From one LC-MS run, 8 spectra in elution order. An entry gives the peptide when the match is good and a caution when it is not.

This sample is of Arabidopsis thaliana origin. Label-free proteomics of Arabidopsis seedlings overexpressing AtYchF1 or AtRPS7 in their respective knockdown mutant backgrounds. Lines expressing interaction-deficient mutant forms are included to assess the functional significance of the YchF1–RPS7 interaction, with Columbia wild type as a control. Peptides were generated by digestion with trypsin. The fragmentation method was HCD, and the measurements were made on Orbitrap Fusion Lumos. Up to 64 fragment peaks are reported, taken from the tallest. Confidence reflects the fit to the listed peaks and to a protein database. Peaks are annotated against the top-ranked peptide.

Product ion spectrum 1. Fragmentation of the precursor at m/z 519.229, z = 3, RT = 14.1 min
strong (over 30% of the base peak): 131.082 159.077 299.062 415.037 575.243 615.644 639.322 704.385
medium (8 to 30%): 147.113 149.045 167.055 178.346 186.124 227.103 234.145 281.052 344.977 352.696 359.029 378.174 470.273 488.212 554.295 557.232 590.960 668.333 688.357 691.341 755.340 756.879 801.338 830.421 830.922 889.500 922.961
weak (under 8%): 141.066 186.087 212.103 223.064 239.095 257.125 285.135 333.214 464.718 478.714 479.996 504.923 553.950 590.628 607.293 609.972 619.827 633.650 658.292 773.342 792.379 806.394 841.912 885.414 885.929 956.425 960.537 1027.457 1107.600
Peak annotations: y1 +K 147.113; y5 658.292; y6 +P 755.340; y6^2 378.174; b4 488.212; b5 +S 575.243; b7 +PE 801.338; y6-64 691.341; b5-18 557.232; a7 773.342
Interpretation: RTDDSPEPSNYM[+15.9949]K
Reliability: 90%
Modified residues: oxidation on M12
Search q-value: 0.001
Precursor neutral mass: 1554.665 Da
Likely also present: ASAGQFHHMFAGKPHHVSK/4 at m/z 519.26, with b2 159.077; y2 234.145; y3 333.214; y4 470.273; y6 704.385; y8 889.500; y9 960.537; y10 1107.600

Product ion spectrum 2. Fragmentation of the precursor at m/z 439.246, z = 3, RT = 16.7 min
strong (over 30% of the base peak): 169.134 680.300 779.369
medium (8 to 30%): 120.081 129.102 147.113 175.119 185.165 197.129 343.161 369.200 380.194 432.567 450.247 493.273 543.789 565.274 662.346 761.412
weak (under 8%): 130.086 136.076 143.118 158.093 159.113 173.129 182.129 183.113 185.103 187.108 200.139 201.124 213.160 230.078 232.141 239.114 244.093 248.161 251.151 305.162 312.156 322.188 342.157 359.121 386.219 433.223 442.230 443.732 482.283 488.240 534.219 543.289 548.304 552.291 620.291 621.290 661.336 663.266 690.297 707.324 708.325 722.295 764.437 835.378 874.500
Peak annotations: y1 +K 147.113; y5 548.304; y6 +N 662.346; y7 +V 761.412; y8 +L 874.500; y10^2 +ND 552.291; b2 +VI 213.160; b4 +ND 442.230; y1-18 129.102; y1-17 130.086; y10-18^2 543.289; a2 185.165
Interpretation: VINDLVNGSEKK
Reliability: 90%
Modified residues: none
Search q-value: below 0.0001
Precursor neutral mass: 1314.716 Da
Likely also present: FREC[+57.0215]ELIHGR/3 at m/z 439.56, with y1 175.119; y2 232.141; y3 369.200; b3 433.223; y4 482.283; b5 722.295; b6 835.378

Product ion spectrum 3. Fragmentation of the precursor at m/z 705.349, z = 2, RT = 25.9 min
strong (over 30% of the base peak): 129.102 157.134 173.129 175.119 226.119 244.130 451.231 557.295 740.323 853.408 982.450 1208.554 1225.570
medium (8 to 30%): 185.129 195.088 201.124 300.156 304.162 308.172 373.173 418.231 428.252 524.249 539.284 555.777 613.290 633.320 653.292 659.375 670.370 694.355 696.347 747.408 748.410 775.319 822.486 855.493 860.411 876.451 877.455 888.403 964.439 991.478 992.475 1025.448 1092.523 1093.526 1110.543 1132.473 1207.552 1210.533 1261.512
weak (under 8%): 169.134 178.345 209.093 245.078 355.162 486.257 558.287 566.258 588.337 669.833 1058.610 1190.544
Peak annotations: y1 +R 175.119; y2 +E 304.162; y3 +F 451.231; y4 +D 566.258; y5 +S 653.292; y6 +S 740.323; y7 +L 853.408; y8 +E 982.450; y9 +K 1110.543; y9^2 555.777; y10 +D 1225.570; y10^2 613.290; y11^2 +L 669.833; b2 +AL 185.129; b3 +D 300.156; b4 +K 428.252; b5 +E 557.295; y8-18 964.439; y9-17 1093.526; y10-18 1207.552; y10-17 1208.554; b5-18 539.284; a2 157.134; precursor-18^2 696.347; internal LS-28 173.129; internal LS 201.124; internal DK 244.130; internal DKE-18 355.162; internal DKE 373.173; internal LDKE 486.257
Interpretation: ALDKELSSDFER
Reliability: 99%
Modified residues: none
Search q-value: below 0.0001
Precursor neutral mass: 1408.683 Da
Likely also present: RGTNEC[+57.0215]GIEDEPVAGLPSSK/3 at m/z 706.01, with y4 418.231; y6 588.337; y7 659.375; b7 775.319; y9 855.493; b8 888.403; b10 1132.473; b11 1261.512

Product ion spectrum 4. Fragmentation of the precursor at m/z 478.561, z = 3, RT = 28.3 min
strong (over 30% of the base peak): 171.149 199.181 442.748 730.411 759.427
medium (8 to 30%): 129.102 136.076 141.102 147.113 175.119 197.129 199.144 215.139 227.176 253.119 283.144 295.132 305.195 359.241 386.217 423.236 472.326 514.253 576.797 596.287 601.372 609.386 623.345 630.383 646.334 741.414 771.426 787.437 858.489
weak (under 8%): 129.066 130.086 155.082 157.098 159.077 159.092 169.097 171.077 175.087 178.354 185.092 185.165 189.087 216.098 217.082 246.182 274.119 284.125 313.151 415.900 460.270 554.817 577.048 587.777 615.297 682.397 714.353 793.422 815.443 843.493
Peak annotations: y1 +K 147.113; y7 815.443; b2 +TD 217.082; y1-18 129.102; y1-17 130.086; a2 189.087; Y immonium 136.076; W immonium 159.092
Interpretation: TDWDTPHYLSAK
Reliability: 90%
Modified residues: none
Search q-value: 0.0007
Precursor neutral mass: 1432.661 Da

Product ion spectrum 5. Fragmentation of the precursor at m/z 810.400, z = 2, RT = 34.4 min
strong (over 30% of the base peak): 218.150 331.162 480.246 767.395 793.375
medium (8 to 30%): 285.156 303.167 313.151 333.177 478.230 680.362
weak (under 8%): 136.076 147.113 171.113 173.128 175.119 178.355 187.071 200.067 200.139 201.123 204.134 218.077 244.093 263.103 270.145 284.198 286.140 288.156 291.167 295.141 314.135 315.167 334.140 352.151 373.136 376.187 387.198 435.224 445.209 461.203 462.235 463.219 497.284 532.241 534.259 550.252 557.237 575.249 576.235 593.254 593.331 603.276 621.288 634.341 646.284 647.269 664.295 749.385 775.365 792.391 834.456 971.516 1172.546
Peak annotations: y1 +K 147.113; y2 +G 204.134; y3 +S 291.167; y6 +TLE 634.341; y8 +TV 834.456; y9 +H 971.516; b2 +DA 187.071; b3 +G 244.093; b4 +E 373.136; Y immonium 136.076
Interpretation: DAGEYLHTVTLESGK
Reliability: 90%
Modified residues: none
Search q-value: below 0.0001
Precursor neutral mass: 1618.785 Da

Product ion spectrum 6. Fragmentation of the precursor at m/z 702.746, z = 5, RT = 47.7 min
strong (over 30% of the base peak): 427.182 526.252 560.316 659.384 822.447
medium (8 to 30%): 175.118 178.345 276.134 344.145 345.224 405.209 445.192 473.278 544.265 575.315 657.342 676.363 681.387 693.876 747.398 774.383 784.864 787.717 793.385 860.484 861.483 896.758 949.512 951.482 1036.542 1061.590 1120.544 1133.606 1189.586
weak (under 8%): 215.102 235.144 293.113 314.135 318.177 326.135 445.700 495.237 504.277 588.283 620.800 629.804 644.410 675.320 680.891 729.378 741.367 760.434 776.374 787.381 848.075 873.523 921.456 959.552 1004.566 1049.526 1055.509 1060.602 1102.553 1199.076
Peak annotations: y1 +R 175.118; y3 +GL 345.224; y4 +Q 473.278; y5 +S 560.316; y6 +V 659.384; y7 +Y 822.447; y8 +E 951.482; b6 588.283; b7 +S 675.320; b8 +V 774.383; b9 +F 921.456; b10 +Q 1049.526; b11 +A 1120.544; b22^3 741.367; b26^3 896.758; b11-18 1102.553; b24-18^2 1189.586
Interpretation: GKGMVDSVFQAPMGTGTHHAVLSSYEYVSQGLR
Reliability: 90%
Modified residues: none
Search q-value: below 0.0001
Precursor neutral mass: 3508.694 Da

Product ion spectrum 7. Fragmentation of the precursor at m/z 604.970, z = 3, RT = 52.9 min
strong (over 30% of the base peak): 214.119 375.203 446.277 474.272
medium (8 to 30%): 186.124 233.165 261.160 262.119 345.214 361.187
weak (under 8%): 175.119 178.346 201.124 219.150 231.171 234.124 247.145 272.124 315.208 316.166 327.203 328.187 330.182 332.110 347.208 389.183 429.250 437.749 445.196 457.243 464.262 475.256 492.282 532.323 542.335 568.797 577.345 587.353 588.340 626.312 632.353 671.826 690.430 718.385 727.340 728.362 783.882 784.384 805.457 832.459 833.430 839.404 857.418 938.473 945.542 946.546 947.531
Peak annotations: nothing assigned
Interpretation: unassigned
Precursor neutral mass: 1811.888 Da

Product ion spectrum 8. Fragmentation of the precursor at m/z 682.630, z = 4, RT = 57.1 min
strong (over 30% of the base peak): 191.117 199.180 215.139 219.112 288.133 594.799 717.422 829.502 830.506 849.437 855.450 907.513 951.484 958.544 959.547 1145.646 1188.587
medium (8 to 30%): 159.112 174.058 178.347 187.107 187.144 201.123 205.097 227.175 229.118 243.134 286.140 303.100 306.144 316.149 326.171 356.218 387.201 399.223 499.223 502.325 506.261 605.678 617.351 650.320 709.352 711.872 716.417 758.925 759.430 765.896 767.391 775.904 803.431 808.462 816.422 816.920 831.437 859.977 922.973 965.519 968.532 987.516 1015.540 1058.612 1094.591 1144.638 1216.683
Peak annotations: y4 502.325; y13^2 758.925; y14^2 +V 808.462; y16^2 +PT 907.513; y18^2 +TD 1015.540; y20^2 +SA 1094.591; b2 +LL 227.175; b3 +E 356.218; b15-17^2 775.904; a2 199.180; y13^2 iso1 759.430
Interpretation: LLELASATDPTVLDKLC[+57.0215]ASLNINKK
Reliability: 90%
Modified residues: carbamidomethylation on C17
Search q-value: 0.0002
Protein match: Protein THYLAKOID FORMATION 1, chloroplastic (THF1, Q9SKT0)
Precursor neutral mass: 2726.491 Da
Likely also present: FASVEIVDEIIK/2 at m/z 681.88, with b2 219.112; b3 306.144; y5 617.351; y6 716.417; y7 829.502; y8 958.544; y10 1144.638